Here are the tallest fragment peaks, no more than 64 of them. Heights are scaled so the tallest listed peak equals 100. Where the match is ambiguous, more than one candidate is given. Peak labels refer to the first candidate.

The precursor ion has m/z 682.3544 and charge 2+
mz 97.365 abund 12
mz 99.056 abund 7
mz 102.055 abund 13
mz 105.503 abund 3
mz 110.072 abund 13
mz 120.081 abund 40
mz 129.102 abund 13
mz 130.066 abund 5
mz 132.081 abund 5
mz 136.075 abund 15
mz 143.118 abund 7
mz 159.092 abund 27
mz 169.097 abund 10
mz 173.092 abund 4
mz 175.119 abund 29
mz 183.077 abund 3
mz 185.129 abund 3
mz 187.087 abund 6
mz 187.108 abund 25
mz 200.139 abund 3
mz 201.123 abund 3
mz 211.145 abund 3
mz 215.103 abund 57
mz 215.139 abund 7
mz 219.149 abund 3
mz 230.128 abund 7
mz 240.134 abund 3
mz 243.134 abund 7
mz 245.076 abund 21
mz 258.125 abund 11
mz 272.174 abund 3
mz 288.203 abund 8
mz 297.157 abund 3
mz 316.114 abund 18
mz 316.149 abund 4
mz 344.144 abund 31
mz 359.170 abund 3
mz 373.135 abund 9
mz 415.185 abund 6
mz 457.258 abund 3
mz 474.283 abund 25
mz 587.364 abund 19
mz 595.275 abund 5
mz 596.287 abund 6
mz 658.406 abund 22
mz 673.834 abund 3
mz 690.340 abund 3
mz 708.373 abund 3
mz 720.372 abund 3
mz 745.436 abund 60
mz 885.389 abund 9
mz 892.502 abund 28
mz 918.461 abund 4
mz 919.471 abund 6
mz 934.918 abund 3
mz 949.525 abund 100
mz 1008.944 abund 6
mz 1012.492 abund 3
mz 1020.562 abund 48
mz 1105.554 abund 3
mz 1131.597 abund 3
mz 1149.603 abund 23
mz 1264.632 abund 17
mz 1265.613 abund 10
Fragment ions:
y1 +R 175.119
y2 +L 288.203
y3 +W 474.283
y4 +I 587.364
y5 +A 658.406
y6 +S 745.436
y7 +F 892.502
y8 +G 949.525
y9 +A 1020.562
y10 +E 1149.603
y11 +D 1264.632
b2 +VD 215.103
b3 +E 344.144
b4 +A 415.185
y3-NH3 457.258
y10-H2O 1131.597
a2 187.108
a3 316.149
precursor-NH3²⁺ 673.834
int AI 185.129
int DE 245.076
int DEA 316.114
int DEAG 373.135
E immonium 102.055
F immonium 120.081
W immonium 159.092
Candidate: VDEAGFSAIWLR
P(correct): 99%
Chemical formula: C63H94N16O18; Theoretical neutral mass: 1362.6932 Da; Mass error: +0.8 ppm; Share of listed intensity explained: 74%; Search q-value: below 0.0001; Protein match: Luciferase family protein (Pden_0230, A1AYK0); Organism: Paracoccus denitrificans

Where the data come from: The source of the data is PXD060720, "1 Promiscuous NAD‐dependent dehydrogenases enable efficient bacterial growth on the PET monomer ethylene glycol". Sample source (organism): Paracoccus denitrificans SD1. The proteins were cleaved with trypsin. These are HCD spectra acquired on Orbitrap Exploris 480.